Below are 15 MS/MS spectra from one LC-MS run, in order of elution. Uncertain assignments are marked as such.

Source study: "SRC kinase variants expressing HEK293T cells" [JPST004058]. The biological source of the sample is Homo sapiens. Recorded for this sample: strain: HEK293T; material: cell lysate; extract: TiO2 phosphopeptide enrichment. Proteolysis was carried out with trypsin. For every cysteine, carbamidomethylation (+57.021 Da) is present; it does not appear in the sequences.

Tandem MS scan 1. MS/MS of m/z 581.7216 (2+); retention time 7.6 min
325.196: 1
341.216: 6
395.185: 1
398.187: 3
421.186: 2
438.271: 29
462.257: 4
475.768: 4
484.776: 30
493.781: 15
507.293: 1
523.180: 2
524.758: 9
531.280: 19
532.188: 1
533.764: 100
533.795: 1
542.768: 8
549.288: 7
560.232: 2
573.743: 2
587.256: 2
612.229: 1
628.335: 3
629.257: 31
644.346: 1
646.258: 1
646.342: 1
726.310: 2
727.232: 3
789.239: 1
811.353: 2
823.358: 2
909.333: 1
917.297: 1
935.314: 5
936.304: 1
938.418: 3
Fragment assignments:
935.314	y6
523.180	y7-H2O²⁺
789.239	y5-NH3
532.188	y3
917.297	y6-H2O
Candidate sequences:
#1 VQECNY(ph)NR (90%)
PTMs: phosphorylation on Y6
Observed mass: 1161.429 Da

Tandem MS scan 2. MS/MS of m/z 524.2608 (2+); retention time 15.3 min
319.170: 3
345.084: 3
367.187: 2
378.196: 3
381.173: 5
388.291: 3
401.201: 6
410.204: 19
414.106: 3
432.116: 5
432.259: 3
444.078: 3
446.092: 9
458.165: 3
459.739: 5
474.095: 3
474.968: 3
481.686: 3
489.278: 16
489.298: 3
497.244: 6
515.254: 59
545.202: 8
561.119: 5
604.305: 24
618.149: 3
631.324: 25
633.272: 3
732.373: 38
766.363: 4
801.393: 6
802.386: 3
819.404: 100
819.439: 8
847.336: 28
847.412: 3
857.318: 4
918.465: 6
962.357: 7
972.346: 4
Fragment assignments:
819.404	y6
515.254	parent-H2O²⁺
732.373	y5
631.324	y4
410.204	y6²⁺
545.202	int STY(ph)I
801.393	y6-H2O
918.465	y7
401.201	y6-H2O²⁺
459.739	y7²⁺
432.116	int STY(ph)
388.291	y3
802.386	y6-NH3
414.106	int STY(ph)-H2O
345.084	int TY(ph)
458.165	int TY(ph)I
Candidate sequences:
#1 EVSTY(ph)IKK (99%)
PTMs: phosphorylation on Y5
Observed mass: 1046.507 Da

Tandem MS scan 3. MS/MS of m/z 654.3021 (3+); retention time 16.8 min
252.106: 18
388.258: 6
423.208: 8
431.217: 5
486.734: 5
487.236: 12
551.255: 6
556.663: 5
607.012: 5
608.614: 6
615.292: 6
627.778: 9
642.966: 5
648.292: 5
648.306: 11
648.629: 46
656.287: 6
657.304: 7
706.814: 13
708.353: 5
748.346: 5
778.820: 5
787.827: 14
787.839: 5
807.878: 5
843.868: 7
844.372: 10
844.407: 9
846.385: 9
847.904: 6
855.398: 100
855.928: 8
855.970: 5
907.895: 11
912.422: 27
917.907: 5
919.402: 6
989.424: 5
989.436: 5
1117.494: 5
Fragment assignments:
855.398	y14²⁺
648.629	parent-NH3³⁺
912.422	y15²⁺
252.106	b2
706.814	y11²⁺
907.895	b15²⁺
844.372	b14²⁺+i
627.778	y9²⁺
846.385	y14-H2O²⁺
844.407	b8
843.868	b14²⁺
657.304	b12-NH3²⁺
615.292	b11²⁺
656.287	y10²⁺
388.258	y3
608.614	y15³⁺
551.255	b10²⁺
486.734	b9²⁺
989.436	y7
778.820	b13-NH3²⁺
1117.494	y8
648.292	parent-H2O³⁺
Candidate sequences:
#1 HNPTVTGHQEQTY(ph)LQK (99%)
PTMs: phosphorylation on Y13
Observed mass: 1959.884 Da

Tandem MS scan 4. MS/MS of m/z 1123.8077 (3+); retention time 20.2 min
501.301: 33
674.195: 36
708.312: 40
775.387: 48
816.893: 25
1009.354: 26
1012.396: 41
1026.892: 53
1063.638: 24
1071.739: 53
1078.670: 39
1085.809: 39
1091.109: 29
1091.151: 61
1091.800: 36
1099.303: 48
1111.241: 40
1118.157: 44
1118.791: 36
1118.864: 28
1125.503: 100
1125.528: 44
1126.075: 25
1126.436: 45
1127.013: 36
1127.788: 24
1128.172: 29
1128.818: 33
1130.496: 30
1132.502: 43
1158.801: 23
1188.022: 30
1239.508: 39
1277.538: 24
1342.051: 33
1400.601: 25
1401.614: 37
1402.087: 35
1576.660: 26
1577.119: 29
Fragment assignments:
1091.151	parent-H3PO4³⁺
1118.157	parent-NH3³⁺
1239.508	b12
1342.051	b24²⁺
1130.496	y19²⁺
1188.022	y20²⁺
1576.660	b28²⁺
1400.601	y25-H3PO4²⁺
1277.538	b23²⁺
Candidate sequences:
#1 VSTLAGPS(ph)SDDENEEESKPEKEDEPQEDAK (35%)
#2 VSTLAGPSS(ph)DDENEEESKPEKEDEPQEDAK (20%)
Observed mass: 3368.401 Da

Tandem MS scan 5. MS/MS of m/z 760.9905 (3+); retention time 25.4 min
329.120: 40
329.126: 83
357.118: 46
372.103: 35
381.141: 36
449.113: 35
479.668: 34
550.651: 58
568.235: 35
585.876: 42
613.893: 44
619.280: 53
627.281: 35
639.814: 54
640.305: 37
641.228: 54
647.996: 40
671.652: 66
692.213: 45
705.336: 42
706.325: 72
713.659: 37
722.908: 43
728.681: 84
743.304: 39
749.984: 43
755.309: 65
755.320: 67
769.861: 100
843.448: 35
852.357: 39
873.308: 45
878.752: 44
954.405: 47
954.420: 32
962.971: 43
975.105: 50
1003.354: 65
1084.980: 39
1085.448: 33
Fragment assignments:
769.861	y14²⁺
329.126	a2
755.309	parent-NH3³⁺
1003.354	b7
639.814	y12²⁺
954.405	y17-NH3²⁺
357.118	b2
705.336	y13²⁺
Candidate sequences:
#1 IY(ph)QEEEMPESGAGSEFNRK (60%)
Observed mass: 2279.950 Da

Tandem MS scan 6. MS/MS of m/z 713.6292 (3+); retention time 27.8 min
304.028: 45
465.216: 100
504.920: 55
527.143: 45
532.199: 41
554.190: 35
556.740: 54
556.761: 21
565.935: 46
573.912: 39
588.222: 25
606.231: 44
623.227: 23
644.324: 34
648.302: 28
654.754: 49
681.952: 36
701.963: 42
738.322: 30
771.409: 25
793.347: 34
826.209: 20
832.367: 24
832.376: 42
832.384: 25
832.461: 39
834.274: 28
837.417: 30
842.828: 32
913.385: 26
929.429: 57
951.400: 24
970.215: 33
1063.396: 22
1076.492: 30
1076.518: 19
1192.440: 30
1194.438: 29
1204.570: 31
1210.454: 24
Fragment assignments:
465.216	y8²⁺
929.429	y8
556.740	b9-H3PO4²⁺
832.376	y7
532.199	b8²⁺
554.190	b4
793.347	y13²⁺
1204.570	y10
1076.492	y9
1192.440	b9-H2O
648.302	y5
834.274	b6
1210.454	b9
623.227	b5-H3PO4
1063.396	b8
Candidate sequences:
#1 ERTS(ph)S(ph)LTQFPPSQSEER (50%)
#2 ERT(ph)S(ph)SLTQFPPSQSEER (25%)
#3 ERT(ph)SS(ph)LTQFPPSQSEER (20%)
Observed mass: 2137.866 Da

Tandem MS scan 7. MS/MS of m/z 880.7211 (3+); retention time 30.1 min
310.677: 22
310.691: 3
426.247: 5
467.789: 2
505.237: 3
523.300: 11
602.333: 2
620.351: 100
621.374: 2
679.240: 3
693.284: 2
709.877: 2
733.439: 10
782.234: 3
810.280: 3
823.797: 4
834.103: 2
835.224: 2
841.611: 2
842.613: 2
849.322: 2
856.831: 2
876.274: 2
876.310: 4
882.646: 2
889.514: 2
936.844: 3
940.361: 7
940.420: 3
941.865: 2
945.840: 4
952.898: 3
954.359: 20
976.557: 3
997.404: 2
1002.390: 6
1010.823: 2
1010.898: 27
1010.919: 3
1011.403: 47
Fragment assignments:
620.351	y6
1011.403	b19²⁺+i
1010.898	b19²⁺
310.677	y6²⁺
954.359	b18²⁺
523.300	y5
733.439	y7
1002.390	b19-NH3²⁺
426.247	y4
823.797	b15-H2O²⁺
876.310	b16²⁺
945.840	b18-NH3²⁺
679.240	b12²⁺
976.557	y10
889.514	y9
Candidate sequences:
#1 HAASY(ph)SSDSENQGSYSGVIPPPPGR (75%)
#2 HAASYSSDSENQGSY(ph)SGVIPPPPGR (10%)
Observed mass: 2639.141 Da

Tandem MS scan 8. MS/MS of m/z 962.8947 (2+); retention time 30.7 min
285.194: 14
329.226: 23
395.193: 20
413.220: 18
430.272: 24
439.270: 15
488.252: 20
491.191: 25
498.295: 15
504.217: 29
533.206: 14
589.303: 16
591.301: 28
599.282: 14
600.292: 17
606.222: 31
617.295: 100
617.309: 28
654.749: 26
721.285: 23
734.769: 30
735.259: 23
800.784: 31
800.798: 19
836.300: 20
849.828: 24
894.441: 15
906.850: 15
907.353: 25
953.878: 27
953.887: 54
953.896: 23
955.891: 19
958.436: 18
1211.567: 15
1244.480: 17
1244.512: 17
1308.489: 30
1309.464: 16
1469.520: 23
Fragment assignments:
617.295	b5
953.887	parent-H2O²⁺
606.222	y9²⁺
1308.489	y10
734.769	y11²⁺
654.749	y10²⁺
491.191	y3
721.285	y5
836.300	y6
958.436	b8
589.303	a5
894.441	b8-CH4SO
599.282	b5-H2O
Candidate sequences:
#1 LLTECPPM(ox)MDTEY(ph)TK (70%)
#2 LLTECPPMM(ox)DTEY(ph)TK (30%)
Observed mass: 1923.775 Da

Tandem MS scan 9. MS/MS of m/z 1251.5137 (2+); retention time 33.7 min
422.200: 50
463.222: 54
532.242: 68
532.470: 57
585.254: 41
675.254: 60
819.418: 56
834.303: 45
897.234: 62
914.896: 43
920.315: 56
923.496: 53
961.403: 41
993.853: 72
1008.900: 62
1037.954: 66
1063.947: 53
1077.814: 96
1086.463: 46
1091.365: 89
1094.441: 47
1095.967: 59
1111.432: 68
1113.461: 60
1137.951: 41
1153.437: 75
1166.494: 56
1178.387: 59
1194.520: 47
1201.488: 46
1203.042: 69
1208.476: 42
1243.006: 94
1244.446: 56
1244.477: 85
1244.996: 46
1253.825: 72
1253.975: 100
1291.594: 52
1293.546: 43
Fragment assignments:
1243.006	parent-NH3²⁺
1091.365	y8
532.242	b5-H2O
675.254	y4
1178.387	y9
463.222	b4
1094.441	b10-H2O
Candidate sequences:
#1 EVFSSCSSEVVLSGDDEEY(ph)QR (60%)
Observed mass: 2501.013 Da

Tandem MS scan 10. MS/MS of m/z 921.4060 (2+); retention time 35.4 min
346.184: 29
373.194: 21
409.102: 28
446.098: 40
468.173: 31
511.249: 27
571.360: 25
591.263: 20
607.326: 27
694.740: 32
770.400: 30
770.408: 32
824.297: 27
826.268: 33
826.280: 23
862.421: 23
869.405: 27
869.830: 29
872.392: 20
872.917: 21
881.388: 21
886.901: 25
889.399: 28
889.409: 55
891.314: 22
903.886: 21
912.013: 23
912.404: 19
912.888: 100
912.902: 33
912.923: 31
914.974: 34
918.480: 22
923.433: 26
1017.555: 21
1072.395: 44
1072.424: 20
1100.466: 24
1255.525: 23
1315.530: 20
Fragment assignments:
912.888	parent-NH3²⁺
889.409	parent-CH4SO²⁺
1072.395	y8
446.098	int Y(ph)SD
826.268	y6
912.902	parent-H2O²⁺+i
770.408	b7
511.249	b5-NH3
912.404	parent-H2O²⁺
Candidate sequences:
#1 KNEGVIEFVSY(ph)SDM(ox)K (40%)
#2 KNEGVIEFVSYS(ph)DM(ox)K (10%)
#3 KNEGVIEFVS(ph)YSDM(ox)K (5%)
Observed mass: 1840.797 Da

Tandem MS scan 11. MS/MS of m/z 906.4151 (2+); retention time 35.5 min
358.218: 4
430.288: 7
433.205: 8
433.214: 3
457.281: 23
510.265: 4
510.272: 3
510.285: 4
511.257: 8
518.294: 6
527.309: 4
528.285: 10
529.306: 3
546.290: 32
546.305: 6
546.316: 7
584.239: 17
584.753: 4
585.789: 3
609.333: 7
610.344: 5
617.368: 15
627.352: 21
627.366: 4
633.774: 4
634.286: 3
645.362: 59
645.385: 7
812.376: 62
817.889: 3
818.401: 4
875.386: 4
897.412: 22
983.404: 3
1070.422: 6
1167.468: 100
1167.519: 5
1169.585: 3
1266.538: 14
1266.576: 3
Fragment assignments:
1167.468	y10
812.376	y14²⁺
645.362	b6
546.290	b5
457.281	int PFIV
897.412	parent-H2O²⁺
627.352	b6-H2O
584.239	y10²⁺
617.368	a6
1266.538	y11
528.285	b5-H2O
433.205	b4
518.294	a5
1070.422	y9
633.774	y11²⁺
Candidate sequences:
#1 STPFIVPSS(ph)PTEQEGR (60%)
#2 STPFIVPS(ph)SPTEQEGR (15%)
#3 STPFIVPSSPT(ph)EQEGR (15%)
Observed mass: 1810.816 Da

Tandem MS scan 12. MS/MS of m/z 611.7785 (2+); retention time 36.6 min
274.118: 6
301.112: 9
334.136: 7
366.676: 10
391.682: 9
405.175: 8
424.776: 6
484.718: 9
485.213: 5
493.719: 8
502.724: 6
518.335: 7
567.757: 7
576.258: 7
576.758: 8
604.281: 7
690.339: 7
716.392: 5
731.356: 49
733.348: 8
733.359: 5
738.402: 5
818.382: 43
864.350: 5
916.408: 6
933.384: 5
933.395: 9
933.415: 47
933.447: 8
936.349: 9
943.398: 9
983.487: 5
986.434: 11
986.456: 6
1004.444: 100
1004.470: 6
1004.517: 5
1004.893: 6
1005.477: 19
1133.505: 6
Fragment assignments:
1004.444	y8
731.356	y5
933.415	y7
818.382	y6
986.434	y8-H2O
493.719	y8-H2O²⁺
405.175	b4
576.758	y9²⁺+i
576.258	y9²⁺
567.757	y9-NH3²⁺
502.724	y8²⁺
1133.505	y9-H2O
Candidate sequences:
#1 AFADSSY(ph)LLR (99%)
PTMs: phosphorylation on Y7
Observed mass: 1221.542 Da

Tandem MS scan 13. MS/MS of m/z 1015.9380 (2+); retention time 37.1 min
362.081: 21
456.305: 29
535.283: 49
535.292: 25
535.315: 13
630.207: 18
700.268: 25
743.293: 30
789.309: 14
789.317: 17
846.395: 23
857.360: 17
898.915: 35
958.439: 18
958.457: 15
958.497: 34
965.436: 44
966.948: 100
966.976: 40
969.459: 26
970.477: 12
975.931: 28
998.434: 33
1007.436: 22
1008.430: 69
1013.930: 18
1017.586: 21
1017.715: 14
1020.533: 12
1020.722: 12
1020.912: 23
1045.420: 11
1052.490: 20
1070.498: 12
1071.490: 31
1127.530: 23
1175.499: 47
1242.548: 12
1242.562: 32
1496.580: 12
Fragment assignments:
966.948	parent-H3PO4²⁺
1175.499	y11
743.293	b7
969.459	b9
535.292	y5
1127.530	b11
1007.436	parent-NH3²⁺
362.081	b3
1052.490	b10-H2O
630.207	b6
789.317	y7
1496.580	b14
1070.498	b10
1242.548	b12
Candidate sequences:
#1 HGS(ph)GPNIILTGDSS(ph)PGFSK (75%)
#2 HGS(ph)GPNIILTGDS(ph)SPGFSK (20%)
Observed mass: 2029.861 Da

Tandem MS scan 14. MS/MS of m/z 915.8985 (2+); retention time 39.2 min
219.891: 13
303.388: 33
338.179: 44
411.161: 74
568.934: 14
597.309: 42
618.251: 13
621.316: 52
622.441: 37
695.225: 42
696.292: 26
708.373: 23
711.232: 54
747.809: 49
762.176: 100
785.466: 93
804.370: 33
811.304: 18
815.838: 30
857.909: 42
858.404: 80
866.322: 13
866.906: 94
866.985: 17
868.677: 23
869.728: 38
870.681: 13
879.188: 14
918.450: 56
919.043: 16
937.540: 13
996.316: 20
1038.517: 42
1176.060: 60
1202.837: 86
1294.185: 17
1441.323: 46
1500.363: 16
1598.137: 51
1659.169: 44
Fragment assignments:
866.906	parent-H3PO4²⁺
411.161	y3
621.316	b5
338.179	b3
815.838	y13²⁺
696.292	y6
Candidate sequences:
#1 SLHPWY(ph)GITPTSS(ph)PK (35%)
#2 SLHPWYGIT(ph)PTSS(ph)PK (30%)
#3 SLHPWY(ph)GITPTS(ph)SPK (10%)
#4 SLHPWYGIT(ph)PTS(ph)SPK (5%)
Observed mass: 1829.782 Da

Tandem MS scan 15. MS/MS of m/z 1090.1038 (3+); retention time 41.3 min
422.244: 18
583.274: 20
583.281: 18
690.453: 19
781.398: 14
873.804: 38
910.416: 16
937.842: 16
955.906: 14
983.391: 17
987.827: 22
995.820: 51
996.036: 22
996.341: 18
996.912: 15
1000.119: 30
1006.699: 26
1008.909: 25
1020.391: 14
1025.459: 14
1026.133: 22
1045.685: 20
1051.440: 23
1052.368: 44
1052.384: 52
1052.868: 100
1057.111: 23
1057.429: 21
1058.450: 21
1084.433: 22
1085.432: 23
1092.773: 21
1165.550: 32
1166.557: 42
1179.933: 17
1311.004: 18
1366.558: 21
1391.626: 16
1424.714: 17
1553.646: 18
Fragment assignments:
1052.868	b18²⁺+i
995.820	b17²⁺
1052.368	b18²⁺
1166.557	y10+i
873.804	b15²⁺
1165.550	y10
1084.433	parent-NH3³⁺
1057.429	parent-H3PO4³⁺
1366.558	b13-H3PO4
422.244	y3
583.281	y10²⁺
1179.933	b21²⁺
910.416	y7
996.912	y17²⁺
781.398	y6
Candidate sequences:
#1 VLS(ph)GNCNHQEGTSS(ph)DDELPSAEMIDFQK (30%)
#2 VLS(ph)GNCNHQEGTS(ph)SDDELPSAEMIDFQK (30%)
#3 VLS(ph)GNCNHQEGT(ph)SSDDELPSAEMIDFQK (10%)
#4 VLSGNCNHQEGTS(ph)S(ph)DDELPSAEMIDFQK (10%)
Observed mass: 3267.290 Da